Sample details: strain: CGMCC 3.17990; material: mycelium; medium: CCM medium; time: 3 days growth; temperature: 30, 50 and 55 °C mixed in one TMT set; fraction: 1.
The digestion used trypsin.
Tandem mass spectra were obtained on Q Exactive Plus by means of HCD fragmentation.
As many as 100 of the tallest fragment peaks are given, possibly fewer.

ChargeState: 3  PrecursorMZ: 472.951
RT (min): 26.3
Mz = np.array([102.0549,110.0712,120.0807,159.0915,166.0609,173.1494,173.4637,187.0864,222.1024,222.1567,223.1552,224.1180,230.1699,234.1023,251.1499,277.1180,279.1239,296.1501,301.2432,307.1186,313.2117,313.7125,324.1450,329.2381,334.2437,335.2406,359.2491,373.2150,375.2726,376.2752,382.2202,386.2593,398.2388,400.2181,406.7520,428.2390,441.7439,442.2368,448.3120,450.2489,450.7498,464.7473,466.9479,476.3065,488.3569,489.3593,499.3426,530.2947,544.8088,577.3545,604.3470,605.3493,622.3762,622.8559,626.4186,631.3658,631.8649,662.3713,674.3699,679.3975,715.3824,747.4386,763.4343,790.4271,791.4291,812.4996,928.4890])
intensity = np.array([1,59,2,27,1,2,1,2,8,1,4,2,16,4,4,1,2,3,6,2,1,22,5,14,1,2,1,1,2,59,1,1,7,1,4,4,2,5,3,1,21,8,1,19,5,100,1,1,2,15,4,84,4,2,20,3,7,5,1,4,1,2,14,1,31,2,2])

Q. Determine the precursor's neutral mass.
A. 1415.831 Da; that is (m/z − 1.00728) times 3.

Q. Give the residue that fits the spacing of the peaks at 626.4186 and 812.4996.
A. The gap amounts to 186.0810; the matching residue is tryptophan (W) at residue mass 186.0793.

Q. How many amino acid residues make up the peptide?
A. Residue count: 7.

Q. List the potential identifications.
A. (+229.16)-VFEWHLK(+229.16) (0.99)

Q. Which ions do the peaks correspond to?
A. {"y2+": 489.3593, "b3+": 605.3493, "y1+": 376.2752, "imm H": 110.0712, "b4+": 791.4291, "imm W": 159.0915, "y3++": 313.7125, "y3+": 626.4186, "b2+": 476.3065, "tag ion": 230.1699, "a3+": 577.3545, "b1+": 329.2381, "a4+": 763.4343, "b5++": 464.7473, "y4-NH3++": 398.2388, "a1+": 301.2432, "WH internal": 324.1450, "y4++": 406.7520, "HL-CO internal": 223.1552, "HL internal": 251.1499, "WH-CO internal": 296.1501, "a2+": 448.3120, "y4+": 812.4996, "y6++": 544.8088, "b5+": 928.4890, "imm F": 120.0807, "imm E": 102.0549, "precursor-H2O+++": 466.9479, "y1-NH3+": 359.2491, "FE internal": 277.1180}

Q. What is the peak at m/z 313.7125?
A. At m/z 313.7125: y3++, corresponding to the last 3 residues (HLK), charge 2+.

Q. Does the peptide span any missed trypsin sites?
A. No missed cleavages.

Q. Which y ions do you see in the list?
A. y1, y2, y3, y4 and y6.

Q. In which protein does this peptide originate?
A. Metallo-beta-lactamase domain-containing protein (CTHT_0013210, G0S1D5, Chaetomium thermophilum), residues 273 to 279.